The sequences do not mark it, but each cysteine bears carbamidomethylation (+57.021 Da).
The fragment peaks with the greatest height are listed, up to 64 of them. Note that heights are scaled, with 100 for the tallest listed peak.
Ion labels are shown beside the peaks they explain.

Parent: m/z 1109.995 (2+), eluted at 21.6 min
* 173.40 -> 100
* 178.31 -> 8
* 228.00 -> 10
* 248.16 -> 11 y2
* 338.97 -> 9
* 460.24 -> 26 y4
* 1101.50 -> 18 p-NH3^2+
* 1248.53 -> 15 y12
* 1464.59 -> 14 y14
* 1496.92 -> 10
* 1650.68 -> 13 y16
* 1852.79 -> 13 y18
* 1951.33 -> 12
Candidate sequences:
- VPVATTGESESAEDGEAQ[Deamidated]PDTK, 80%
Precursor neutral mass: 2217.975 Da

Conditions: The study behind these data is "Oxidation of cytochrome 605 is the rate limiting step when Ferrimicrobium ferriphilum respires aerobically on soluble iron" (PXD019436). The analysed material came from Ferrimicrobium acidiphilum DSM 19497. The peptides result from digestion with trypsin. Spectra were acquired by HCD fragmentation; the instrument was Orbitrap Fusion.